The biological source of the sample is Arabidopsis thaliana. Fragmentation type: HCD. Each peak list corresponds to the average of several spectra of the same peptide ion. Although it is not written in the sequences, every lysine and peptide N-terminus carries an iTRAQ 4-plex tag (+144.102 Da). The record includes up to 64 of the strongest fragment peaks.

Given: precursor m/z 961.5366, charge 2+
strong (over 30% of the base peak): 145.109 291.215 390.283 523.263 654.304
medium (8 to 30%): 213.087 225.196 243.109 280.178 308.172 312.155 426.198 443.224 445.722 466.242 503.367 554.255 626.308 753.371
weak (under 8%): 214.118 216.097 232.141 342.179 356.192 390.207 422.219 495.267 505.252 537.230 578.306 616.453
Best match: YTGGMVPDVNQIIVK
Assignment confidence: near certain, 99%
Molecular formula: C81[13C]6H144N20[15N]2O24S | Theoretical neutral mass: 1921.0587 Da | Matched intensity: 89% | Species: Arabidopsis thaliana | Residues whose order the peaks leave open: T2-G3, P7-Q11
Fragment assignments:
ion	m/z
cleaved tag	145.109
internal-PD	213.087
internal-VN	214.118
internal-TGG	216.097
internal-NQ	243.109
a(1)	280.178
y(1)	291.215
b(1)	308.172
internal-VPD	312.155
internal-VNQ	342.179
internal-NQI	356.192
y(2)	390.283
internal-PDVN	426.198
b(3)	466.242
a(4)	495.267
y(3)	503.367
b(4)-H2O	505.252
b(4)	523.263
internal-PDVNQ	554.255
y(4)	616.453
a(5)	626.308
b(5)	654.304
b(6)	753.371